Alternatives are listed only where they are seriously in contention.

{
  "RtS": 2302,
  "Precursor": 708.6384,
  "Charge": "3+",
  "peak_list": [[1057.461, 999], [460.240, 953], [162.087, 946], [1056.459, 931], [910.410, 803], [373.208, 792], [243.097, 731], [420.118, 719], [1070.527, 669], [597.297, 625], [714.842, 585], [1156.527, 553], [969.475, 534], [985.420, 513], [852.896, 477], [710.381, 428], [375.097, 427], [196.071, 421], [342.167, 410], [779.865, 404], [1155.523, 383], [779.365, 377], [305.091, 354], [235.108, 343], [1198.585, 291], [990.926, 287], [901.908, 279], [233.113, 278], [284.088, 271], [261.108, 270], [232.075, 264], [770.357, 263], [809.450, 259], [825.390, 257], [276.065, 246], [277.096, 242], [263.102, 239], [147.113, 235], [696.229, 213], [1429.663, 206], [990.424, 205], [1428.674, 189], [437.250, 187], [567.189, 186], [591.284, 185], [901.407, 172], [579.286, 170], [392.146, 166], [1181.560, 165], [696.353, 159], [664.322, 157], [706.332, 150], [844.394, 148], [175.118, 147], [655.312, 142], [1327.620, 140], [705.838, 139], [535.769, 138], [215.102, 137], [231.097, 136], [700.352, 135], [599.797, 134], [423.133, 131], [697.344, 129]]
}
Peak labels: 147.113 = y1, 373.208 = y3, 460.240 = y4, 597.297 = y5, 710.381 = y6, 809.450 = y7, 969.475 = y8, 1070.527 = y9, 535.769 = y9++, 1198.585 = y10, 599.797 = y10++, 1327.620 = y11, 664.322 = y11++, 1428.674 = y12, 714.842 = y12++, 779.365 = y13++, 852.896 = y14++, 910.410 = y15++, 990.424 = y16++, 305.091 = b2, 420.118 = b3, 567.189 = b4, 696.229 = b5, 579.286 = y5-H2O, 1181.560 = y10-NH3, 591.284 = y10-NH3++, 655.312 = y11-H2O++, 705.838 = y12-H2O++, 706.332 = y12-NH3++, 770.357 = y13-H2O++, 901.407 = y15-H2O++, 277.096 = a2, 231.097 = int ET, 235.108 = int DF-CO, 263.102 = int DF, 276.065 = int C[+57.0215]D, 392.146 = int DFE, 423.133 = int C[+57.0215]DF, 437.250 = int VLHS, 779.865 = y13++ iso1, 901.908 = y15-H2O++ iso1, 990.926 = y16++ iso1
Call: [+57.0215]-SC[+57.0215]DFETEQTC[+57.0215]VLHSPEK
Reliability: 80%
Lower-ranked matches: anything else (20%)
Precursor neutral mass: 2122.893 Da

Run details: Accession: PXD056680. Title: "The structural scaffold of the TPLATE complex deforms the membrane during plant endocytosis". The analysed material came from Arabidopsis thaliana. Digestion of the proteins employed trypsin.